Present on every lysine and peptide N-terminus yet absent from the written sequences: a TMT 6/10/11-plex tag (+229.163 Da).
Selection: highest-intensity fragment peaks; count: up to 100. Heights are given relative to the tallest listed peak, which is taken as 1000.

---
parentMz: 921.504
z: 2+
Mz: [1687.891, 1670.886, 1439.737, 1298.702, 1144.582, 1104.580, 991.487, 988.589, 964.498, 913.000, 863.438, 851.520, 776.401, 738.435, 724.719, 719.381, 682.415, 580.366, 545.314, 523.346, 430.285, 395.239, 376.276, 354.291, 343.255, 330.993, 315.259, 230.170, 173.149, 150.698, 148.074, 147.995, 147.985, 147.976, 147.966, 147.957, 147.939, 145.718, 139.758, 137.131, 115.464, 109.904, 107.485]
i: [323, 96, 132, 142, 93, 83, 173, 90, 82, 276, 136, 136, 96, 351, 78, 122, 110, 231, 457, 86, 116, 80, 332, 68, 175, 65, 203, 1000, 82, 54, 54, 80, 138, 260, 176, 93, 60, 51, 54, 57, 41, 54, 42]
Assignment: LSDSSGSQIGTGFK (near certain, 99%)
Modified residues: only the fixed ones; Chemical formula: C74[13C]8H134N18[15N]2O27; Monoisotopic mass: 1840.9936 Da; From protein: E3 SUMO-protein ligase RanBP2 (RANBP2, A0A8C0PI74); Neutral mass: 1840.993 Da; Order not shown by the fragments: G10-T11
Matched peaks: 230.17: tag ion, 315.26: a1, 343.26: b1, 376.28: y1, 430.29: b2, 523.35: y2, 545.31: b3, 580.37: y3, 719.38: b5, 738.44: y5, 776.40: b6, 851.52: y6, 863.44: b7, 913.00: p-NH3 2+, 991.49: b8, 1104.58: b9

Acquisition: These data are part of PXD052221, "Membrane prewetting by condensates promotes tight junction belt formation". The sample was obtained from Canis lupus familiaris. Conditions of this sample: strain: MDCK-II. The enzyme used for digestion was trypsin. Instrument = Orbitrap Fusion Lumos.